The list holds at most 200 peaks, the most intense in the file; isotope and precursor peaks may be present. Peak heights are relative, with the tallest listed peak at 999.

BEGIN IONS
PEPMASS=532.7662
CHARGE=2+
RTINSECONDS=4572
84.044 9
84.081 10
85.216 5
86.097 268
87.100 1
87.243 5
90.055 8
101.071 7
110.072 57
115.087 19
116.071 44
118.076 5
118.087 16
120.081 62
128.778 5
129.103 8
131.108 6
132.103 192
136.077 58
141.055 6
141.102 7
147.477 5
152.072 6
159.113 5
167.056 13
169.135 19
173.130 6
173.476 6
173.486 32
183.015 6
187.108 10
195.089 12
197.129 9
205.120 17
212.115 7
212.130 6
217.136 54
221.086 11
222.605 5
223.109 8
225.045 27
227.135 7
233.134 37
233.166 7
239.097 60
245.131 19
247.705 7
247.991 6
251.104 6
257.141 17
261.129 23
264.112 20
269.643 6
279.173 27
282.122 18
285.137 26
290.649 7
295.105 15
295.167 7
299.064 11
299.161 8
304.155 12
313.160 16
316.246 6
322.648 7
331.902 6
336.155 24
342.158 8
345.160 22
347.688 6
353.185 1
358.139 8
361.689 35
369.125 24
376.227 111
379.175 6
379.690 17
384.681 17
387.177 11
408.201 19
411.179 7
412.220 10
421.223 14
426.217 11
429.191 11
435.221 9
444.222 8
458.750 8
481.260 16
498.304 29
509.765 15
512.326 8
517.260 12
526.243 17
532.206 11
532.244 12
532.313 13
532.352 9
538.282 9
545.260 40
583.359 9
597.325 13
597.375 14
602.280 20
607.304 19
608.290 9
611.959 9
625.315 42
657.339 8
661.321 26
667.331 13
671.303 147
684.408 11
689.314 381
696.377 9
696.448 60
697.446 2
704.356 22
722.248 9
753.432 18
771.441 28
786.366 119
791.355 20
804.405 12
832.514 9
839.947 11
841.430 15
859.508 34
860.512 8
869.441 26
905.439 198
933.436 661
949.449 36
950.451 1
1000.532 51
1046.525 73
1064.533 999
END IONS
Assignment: M[+15.9949]LFHGSPFI (0.99)
Modified residues: oxidation on M1
Calculated mass: 1063.5161 Da
Protein: Poly [ADP-ribose] polymerase tankyrase-1 (TNKS, O95271)
Residues: 1181-1189
Species: Homo sapiens
Identified fragments:
imm L/I 86.097
imm L/I isotope 87.100
imm H 110.072
imm F 120.081
y1 132.103
HG internal 195.089
b2-CH4SO 197.129
PF-CO internal 217.136
a2 233.134
PF internal 245.131
FH-CO internal 257.141
b2 261.129
HGS-H2O internal 264.112
y2 279.173
HGS internal 282.122
FH internal 285.137
b6-H2O++ 336.155
FHG internal 342.158
b6++ 345.160
y3 376.227
HGSP internal 379.175
b7-H2O++ 384.681
b3 408.201
FHGS internal 429.191
b4-CH4SO 481.260
a4 517.260
b5-CH4SO 538.282
b4 545.260
b5 602.280
b6-CH4SO 625.315
y6 657.339
a6 661.321
b6-H2O 671.303
b6 689.314
b7 786.366
y7 804.405
b8-CH4SO 869.441
a8 905.439
b8 933.436
precursor 1064.533

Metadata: Taxonomy: Homo sapiens. Recorded for this sample: run type: fraction series; strain: SK-N-MC expressing HLA-A*02:01; material: cells; health: Ewing sarcoma; treatment: untreated; extract: HLA class I peptides (bb7.2 immunoprecipitation); fraction: 4. No protease digestion was performed before the peptides were measured. Instrument = Orbitrap Fusion.